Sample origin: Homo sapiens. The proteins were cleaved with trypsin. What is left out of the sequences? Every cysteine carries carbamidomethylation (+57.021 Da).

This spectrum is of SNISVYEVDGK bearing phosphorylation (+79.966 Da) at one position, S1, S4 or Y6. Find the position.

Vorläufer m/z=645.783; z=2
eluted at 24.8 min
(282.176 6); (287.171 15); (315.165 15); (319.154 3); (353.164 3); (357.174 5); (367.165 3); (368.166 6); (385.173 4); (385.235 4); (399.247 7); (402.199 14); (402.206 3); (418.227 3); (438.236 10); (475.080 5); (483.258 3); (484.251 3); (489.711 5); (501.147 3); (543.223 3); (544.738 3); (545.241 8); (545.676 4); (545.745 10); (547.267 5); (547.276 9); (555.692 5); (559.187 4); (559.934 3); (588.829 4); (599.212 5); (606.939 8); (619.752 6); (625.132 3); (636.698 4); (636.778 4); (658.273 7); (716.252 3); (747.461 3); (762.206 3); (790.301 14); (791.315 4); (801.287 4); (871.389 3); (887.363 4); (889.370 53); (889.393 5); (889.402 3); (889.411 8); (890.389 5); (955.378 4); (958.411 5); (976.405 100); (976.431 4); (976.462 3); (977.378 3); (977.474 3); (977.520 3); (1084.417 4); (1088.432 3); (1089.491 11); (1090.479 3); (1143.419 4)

b4+ at 402.199, y6+ at 790.301 and y7+ at 889.370 can be explained by Y6 but not by S4. Ion evidence (b3+ at 315.165, y7+ at 889.370 and y8+ at 976.405) fits Y6, not S1. site: Y6 | peptide: SNISVY[+79.9663]EVDGK.

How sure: 99%
Fragment assignments:
  287.171 a3+
  315.165 b3+
  385.173 b4-NH3+
  402.199 b4+
  418.227 y4+
  483.258 b5-H2O+
  543.223 internal ISVY[+79.9663]
  545.241 y9++
  545.745 y9++ isotope
  547.276 y5+
  636.778 prec-H2O++
  790.301 y6+
  889.370 y7+
  955.378 b8-NH3+
  976.405 y8+
  1089.491 y9+